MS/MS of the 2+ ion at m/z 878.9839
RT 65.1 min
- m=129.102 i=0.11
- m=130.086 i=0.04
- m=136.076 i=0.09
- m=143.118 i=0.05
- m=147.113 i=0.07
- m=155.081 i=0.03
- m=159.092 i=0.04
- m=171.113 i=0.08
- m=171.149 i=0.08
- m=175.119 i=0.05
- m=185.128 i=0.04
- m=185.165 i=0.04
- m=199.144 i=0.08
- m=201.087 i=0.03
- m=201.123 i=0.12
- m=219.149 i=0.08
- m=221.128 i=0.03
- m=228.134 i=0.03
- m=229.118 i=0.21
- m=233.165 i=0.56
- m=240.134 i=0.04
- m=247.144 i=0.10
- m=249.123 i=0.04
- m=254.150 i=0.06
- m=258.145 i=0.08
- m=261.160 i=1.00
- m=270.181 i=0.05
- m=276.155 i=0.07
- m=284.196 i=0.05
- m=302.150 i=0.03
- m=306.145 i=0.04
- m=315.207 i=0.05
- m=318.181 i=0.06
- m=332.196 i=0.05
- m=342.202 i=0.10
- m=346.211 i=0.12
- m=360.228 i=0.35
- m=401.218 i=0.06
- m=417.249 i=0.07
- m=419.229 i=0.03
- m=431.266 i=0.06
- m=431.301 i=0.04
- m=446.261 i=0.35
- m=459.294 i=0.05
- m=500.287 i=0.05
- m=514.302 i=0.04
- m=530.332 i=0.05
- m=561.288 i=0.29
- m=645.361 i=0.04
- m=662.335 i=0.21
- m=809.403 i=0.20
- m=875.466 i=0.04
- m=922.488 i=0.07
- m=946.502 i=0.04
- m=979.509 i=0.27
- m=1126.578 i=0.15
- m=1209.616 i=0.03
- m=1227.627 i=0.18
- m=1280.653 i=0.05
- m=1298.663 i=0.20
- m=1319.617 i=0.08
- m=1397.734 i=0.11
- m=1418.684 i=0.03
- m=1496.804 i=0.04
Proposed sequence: IFVVATFGLFTN[Deamidated]GLEK
Confidence in the match: 0.99
Other candidates: none in contention
Modifications: deamidation on N12; Molecular formula: C85H129N17O23; Error: +4.8 ppm; Matched intensity: 79%; Bonds covered: 13 of 15; Protein match: ribose-phosphate diphosphokinase (prs, C7G8B8); Residues: 302-317; Order not shown by the fragments: I1-F2, G13-L14
Marked peaks: 261.160 is b2, 233.165 is a2, 446.261 is y4, 360.228 is b3, 561.288 is y5, 979.509 is y9, 662.335 is y6, 1298.663 is y12, 809.403 is y7, 1227.627 is y11, 1126.578 is y10, 346.211 is int FVV, 129.102 is y1-H2O, 1397.734 is y13, 247.144 is int FV, 258.145 is y2-H2O, 199.144 is int VV, 171.149 is int VV-CO, 219.149 is int FV-CO, 171.113 is int VA, 147.113 is y1, 417.249 is int FVVA, 276.155 is y2, 922.488 is y8, 318.181 is int FGL, 143.118 is int VA-CO, 459.294 is b4, 1280.653 is y12-H2O, 530.332 is b5, 270.181 is int VVA, 1496.804 is y14, 130.086 is y1-NH3, 249.123 is int TF, 306.145 is int TFG, 431.301 is a4, 221.128 is int TF-CO, 419.229 is int VATF, 1209.616 is y11-H2O

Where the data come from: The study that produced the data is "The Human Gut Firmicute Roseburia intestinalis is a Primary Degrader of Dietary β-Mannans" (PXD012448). Taxonomy: Roseburia intestinalis L1-82. Sample details: strain: L1-82; genome: PRJNA30005; medium: YCFA with 0.5% glucose; time: mid-exponential phase. The digesting enzyme was trypsin. Instrument = Q Exactive; fragmentation = HCD.